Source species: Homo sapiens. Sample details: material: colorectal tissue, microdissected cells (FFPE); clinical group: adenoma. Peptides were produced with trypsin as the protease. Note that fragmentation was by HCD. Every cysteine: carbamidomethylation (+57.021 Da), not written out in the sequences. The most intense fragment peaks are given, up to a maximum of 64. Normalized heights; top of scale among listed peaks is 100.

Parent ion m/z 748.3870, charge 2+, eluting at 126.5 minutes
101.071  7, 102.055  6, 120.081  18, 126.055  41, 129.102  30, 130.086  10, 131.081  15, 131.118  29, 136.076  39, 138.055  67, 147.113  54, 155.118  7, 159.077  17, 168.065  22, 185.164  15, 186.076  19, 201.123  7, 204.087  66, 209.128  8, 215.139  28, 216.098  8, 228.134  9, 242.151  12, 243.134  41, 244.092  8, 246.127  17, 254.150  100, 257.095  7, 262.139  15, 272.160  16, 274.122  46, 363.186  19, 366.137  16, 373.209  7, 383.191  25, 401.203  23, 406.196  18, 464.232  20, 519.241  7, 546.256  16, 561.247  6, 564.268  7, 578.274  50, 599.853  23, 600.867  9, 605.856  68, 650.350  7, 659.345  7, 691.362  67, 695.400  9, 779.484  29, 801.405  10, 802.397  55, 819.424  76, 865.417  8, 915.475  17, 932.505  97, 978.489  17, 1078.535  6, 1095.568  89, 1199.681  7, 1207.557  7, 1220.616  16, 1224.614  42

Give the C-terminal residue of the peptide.
K (lysine).

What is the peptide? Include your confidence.
GTLEYLQLNTTDK [0.99]

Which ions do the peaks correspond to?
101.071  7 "immonium Q", 102.055  6 "immonium E", 120.081  18 "?", 126.055  41 "?", 129.102  30 "y1-H2O", 130.086  10 "y1-NH3", 131.081  15 "a2", 131.118  29 "?", 136.076  39 "immonium Y", 138.055  67 "?", 147.113  54 "y1", 155.118  7 "?", 159.077  17 "b2", 168.065  22 "?", 185.164  15 "?", 186.076  19 "?", 201.123  7 "?", 204.087  66 "?", 209.128  8 "?", 215.139  28 "int(TL)", 216.098  8 "int(NT)", 228.134  9 "int(LN)", 242.151  12 "int(LQ)", 243.134  41 "int(LE)", 244.092  8 "?", 246.127  17 "?", 254.150  100 "b3-H2O", 257.095  7 "?", 262.139  15 "y2", 272.160  16 "b3", 274.122  46 "?", 363.186  19 "y3", 366.137  16 "?", 373.209  7 "a4", 383.191  25 "b4-H2O", 401.203  23 "b4", 406.196  18 "int(LEY)", 464.232  20 "y4", 519.241  7 "?", 546.256  16 "b5-H2O", 561.247  6 "y5-NH3", 564.268  7 "b5", 578.274  50 "y5", 599.853  23 "?", 600.867  9 "?", 605.856  68 "?", 650.350  7 "?", 659.345  7 "b6-H2O", 691.362  67 "y6", 695.400  9 "?", 779.484  29 "?", 801.405  10 "y7-H2O", 802.397  55 "y7-NH3", 819.424  76 "y7", 865.417  8 "?", 915.475  17 "y8-NH3", 932.505  97 "y8", 978.489  17 "?", 1078.535  6 "y9-NH3", 1095.568  89 "y9", 1199.681  7 "?", 1207.557  7 "?", 1220.616  16 "?", 1224.614  42 "y10"

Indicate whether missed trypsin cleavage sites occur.
Missed cleavages: none.

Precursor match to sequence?
Error in ppm: +1.9 (calculated m/z 748.3856).